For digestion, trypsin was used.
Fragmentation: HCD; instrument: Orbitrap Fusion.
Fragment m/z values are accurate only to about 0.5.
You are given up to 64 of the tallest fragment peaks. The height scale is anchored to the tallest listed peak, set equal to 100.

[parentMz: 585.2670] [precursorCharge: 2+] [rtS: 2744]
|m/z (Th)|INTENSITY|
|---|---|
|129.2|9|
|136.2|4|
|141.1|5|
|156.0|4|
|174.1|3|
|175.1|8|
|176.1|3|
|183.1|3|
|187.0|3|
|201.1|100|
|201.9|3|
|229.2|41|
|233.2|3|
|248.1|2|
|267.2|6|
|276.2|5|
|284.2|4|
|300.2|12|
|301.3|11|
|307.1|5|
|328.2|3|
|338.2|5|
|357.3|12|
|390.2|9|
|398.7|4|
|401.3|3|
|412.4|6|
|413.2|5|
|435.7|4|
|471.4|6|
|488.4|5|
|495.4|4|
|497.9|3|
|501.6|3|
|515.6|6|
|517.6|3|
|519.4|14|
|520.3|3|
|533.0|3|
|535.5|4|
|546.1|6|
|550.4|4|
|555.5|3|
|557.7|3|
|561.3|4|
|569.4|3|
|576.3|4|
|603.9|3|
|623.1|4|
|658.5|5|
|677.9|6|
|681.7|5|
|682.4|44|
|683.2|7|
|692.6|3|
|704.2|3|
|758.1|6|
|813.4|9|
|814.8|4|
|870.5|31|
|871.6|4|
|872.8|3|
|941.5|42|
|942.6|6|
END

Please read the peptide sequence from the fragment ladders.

The precursor, m/z 585.2670 with charge state 2+, has neutral mass 1168.519 Da.

We read the y series from the C-terminus, starting from water plus a proton (19.018):
y1 175.1: +156.1 = R
y2 276.2: +101.1 = T
y3 390.2: +114.0 = N
y4 519.4: +129.2 = E
y5 682.4: +163.0 = Y
y6 813.4: +131.0 = M
y7 870.5: +57.1 = G
y8 941.5: +71.0 = A
Difference between MH+ and the last y ion: 228.0 = perhaps D + L/I, or E + V, or M + P, or N + N (order unknown)

Series: b; read from: N-terminus; start: a proton (1.007):
b2 229.2: +228.2 = perhaps D + L/I, or E + V, or M + P, or N + N (order unknown)
b3 300.2: +71.0 = A
b4 357.3: +57.1 = G
b5 488.4: +131.1 = M

Together the steps give {228.2}AGMYENTR, with each open stretch written as its mass.

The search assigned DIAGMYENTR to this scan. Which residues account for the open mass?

The gap of 228.2 is DI, calculated 228.111.
Its calculated mass is 1168.518 Da, and the precursor gives 1168.519.

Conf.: 99%
Peak annotations: 201.1 is a(2), 682.4 is y(5), 941.5 is y(8), 229.2 is b(2), 870.5 is y(7), 519.4 is y(4), 357.3 is b(4), 300.2 is b(3), 813.4 is y(6), 390.2 is y(3), 175.1 is y(1), 683.2 is y(5) iso1, 942.6 is y(8) iso1, 488.4 is b(5), 276.2 is y(2), 136.2 is imm. Y, 871.6 is y(7) iso1, 520.3 is y(4) iso1